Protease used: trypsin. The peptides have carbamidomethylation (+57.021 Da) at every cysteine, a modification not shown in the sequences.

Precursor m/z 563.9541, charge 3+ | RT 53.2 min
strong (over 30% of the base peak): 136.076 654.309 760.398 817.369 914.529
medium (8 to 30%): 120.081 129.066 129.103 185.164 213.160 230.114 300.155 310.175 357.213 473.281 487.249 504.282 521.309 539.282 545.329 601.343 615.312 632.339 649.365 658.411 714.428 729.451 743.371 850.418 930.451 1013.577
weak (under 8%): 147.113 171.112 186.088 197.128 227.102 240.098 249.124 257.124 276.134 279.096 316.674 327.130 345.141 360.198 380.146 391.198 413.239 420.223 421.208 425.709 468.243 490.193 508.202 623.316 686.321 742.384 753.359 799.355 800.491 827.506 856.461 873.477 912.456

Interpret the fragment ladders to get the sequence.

Precursor (3+) at m/z 563.9541: neutral mass 1688.840 Da.

y ions in order from the C-terminus, measured from water plus a proton (19.018):
y1 147.113: +128.095 = K
y2 310.175: +163.062 = Y
y4 539.282: +229.107 = tentatively Q + T, order unknown
y5 654.309: +115.027 = D
y6 817.369: +163.060 = Y
y7 930.451: +113.082 = L/I
Last y ion to whole peptide (MH+): 759.40 = a gap, left open

Stepping through the b ions from the N-terminus, beginning from a proton (1.007):
b? 357.213: +356.206 = a gap, left open
b? 504.282: +147.069 = F
b? 632.339: +128.057 = Q
b? 760.398: +128.059 = Q
b? 873.477: +113.079 = L/I

Result: (356.206 Da)FQQLYD(229.107 Da)YK, incomplete where a mass is shown. L is written for L/I.

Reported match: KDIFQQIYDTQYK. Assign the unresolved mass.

The gap of 356.206 is KDI, calculated 356.206.
The gap of 229.107 is TQ, calculated 229.106.
Total: 1688.841 Da calculated, 1688.840 Da from the precursor.

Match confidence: 0.99
Ion assignments:
120.081 immonium F
129.103 y1-H2O
136.076 immonium Y
147.113 y1
227.102 b2-NH3
230.114 TQ internal
257.124 QQ internal
276.134 FQ internal
279.096 YD internal
310.175 y2
316.674 b5^2
327.130 DTQ-H2O internal
345.141 DTQ internal
357.213 b3
380.146 YDT internal
420.223 y3-H2O
421.208 y3-NH3
487.249 b4-NH3
504.282 b4
508.202 YDTQ internal
539.282 y4
615.312 b5-NH3
632.339 b5
654.309 y5
742.384 b6-H2O
743.371 b6-NH3
760.398 b6
799.355 y6-H2O
817.369 y6
856.461 b7-NH3
873.477 b7
930.451 y7